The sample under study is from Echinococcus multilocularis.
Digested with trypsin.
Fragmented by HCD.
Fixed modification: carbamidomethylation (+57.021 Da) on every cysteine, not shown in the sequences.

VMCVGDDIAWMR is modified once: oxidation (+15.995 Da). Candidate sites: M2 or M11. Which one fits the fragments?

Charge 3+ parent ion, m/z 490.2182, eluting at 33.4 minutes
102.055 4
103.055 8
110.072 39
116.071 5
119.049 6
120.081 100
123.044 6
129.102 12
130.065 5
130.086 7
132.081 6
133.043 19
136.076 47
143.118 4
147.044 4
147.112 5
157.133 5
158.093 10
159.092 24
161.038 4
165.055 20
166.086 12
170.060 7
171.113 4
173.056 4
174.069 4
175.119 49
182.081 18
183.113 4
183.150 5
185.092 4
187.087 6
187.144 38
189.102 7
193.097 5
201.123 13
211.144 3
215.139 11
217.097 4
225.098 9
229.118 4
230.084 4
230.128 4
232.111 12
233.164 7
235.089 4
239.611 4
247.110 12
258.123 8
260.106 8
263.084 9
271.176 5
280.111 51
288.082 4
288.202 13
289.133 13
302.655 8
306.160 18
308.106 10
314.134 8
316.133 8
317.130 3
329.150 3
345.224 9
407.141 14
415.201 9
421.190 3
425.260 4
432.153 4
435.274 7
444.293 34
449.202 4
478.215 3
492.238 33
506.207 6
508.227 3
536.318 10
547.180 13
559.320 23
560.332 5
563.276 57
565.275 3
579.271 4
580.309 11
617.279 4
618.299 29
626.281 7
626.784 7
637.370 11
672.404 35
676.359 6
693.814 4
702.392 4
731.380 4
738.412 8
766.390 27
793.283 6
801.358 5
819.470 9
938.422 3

Assigned site M2: VM[+15.9949]CVGDDIAWMR. The evidence from y2 at 306.160, y3 at 492.238 and y4 at 563.276 fits M2 and not M11.

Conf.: confident
Peak assignments: 175.119: y1 | 306.160: y2 | 492.238: y3 | 563.276: y4 | 676.359: y5 | 247.110: b2 | 407.141: b3 | 506.207: b4 | 793.283: b7 | 158.093: y1-NH3 | 289.133: y2-NH3 | 183.113: b2-CH4SO | 478.215: a4 | 288.082: int. GDD | 317.130: int. CVG | 432.153: int. CVGD | 133.043: imm. C(cam) | 159.092: imm. W